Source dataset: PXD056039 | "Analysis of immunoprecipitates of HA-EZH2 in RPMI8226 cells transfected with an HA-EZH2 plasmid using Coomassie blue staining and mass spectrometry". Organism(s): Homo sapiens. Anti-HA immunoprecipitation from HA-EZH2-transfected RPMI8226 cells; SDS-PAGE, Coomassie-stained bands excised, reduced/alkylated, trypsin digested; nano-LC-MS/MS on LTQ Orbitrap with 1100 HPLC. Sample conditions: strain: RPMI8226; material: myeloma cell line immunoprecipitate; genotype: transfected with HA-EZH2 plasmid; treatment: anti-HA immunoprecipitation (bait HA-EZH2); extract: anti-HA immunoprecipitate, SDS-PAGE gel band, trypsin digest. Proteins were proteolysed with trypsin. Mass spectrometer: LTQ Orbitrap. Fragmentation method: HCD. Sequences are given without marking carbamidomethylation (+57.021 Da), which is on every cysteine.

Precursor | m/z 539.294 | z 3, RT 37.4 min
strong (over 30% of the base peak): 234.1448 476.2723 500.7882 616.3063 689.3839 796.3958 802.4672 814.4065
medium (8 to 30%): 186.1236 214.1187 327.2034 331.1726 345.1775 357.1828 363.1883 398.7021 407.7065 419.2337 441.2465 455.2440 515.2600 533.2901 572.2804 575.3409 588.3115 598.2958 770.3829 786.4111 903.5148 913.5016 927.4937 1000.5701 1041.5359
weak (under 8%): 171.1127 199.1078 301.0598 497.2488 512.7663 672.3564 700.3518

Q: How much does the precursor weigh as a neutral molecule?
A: The value is 1614.860 Da, the product of (m/z − 1.00728) and 3.

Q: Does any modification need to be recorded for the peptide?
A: Nope.

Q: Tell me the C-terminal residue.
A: Lysine, i.e. K.

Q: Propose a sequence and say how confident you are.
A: SSRPSTPTINVLESK [near certain, 99%]

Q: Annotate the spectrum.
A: 171.11 is internal TP-CO, 186.12 is internal NV-CO, 199.11 is internal TP, 214.12 is internal NV, 234.14 is y(2), 327.20 is internal INV, 331.17 is b(3), 345.18 is y(3)-H2O, 357.18 is b(7)(2+), 363.19 is y(3), 398.70 is b(8)-H2O(2+), 407.71 is b(8)(2+), 455.24 is b(9)-H2O(2+), 476.27 is y(4), 497.25 is b(5)-H2O, 500.79 is y(9)(2+), 515.26 is b(5), 533.29 is parent-H2O(3+), 575.34 is y(5), 588.31 is a(6), 598.30 is b(6)-H2O, 616.31 is b(6), 672.36 is y(6)-NH3, 689.38 is y(6), 786.41 is a(8), 796.40 is b(8)-H2O, 802.47 is y(7), 814.41 is b(8), 903.51 is y(8), 927.49 is b(9), 1000.57 is y(9), 1041.54 is b(10)

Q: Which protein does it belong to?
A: Histone-lysine N-methyltransferase EZH2 (EZH2, Q15910), residues 362 to 376.

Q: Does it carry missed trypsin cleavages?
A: Count: 0.